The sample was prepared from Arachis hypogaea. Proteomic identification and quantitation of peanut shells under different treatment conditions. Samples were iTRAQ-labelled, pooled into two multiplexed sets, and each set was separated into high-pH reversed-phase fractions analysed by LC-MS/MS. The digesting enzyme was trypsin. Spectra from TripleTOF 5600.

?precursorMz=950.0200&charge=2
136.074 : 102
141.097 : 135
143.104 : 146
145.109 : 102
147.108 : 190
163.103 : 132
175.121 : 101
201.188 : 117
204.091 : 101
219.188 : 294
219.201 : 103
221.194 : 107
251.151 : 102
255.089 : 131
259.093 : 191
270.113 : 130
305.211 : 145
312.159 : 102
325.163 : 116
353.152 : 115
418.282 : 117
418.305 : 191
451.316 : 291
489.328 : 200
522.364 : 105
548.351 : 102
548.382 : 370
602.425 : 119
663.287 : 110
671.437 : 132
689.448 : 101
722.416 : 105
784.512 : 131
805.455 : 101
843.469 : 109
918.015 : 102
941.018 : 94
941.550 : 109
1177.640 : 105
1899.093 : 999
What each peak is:
* 305.21 = tag ion
* 418.31 = b1
* 451.32 = y1
* 489.33 = b2
* 522.36 = y2
* 602.43 = b3
* 671.44 = b4-H2O
* 689.45 = b4
* 722.42 = y4
* 941.02 = parent-H2O++
* 941.55 = parent-NH3++
* 1177.64 = b8
Suggested sequence: [iTRAQ8plex]-IALSMIEDAEAK[iTRAQ8plex] (99%)
PTMs: an iTRAQ 8-plex tag on the N-terminus and an iTRAQ 8-plex tag on K12; Formula: C69[13C]14H143N19[15N]2O26S; Theoretical neutral mass: 1898.0644 Da; Precursor mass error: -20.5 ppm; Intensity explained: 27%; Bonds covered: 7 of 11; Observed mass: 1898.025 Da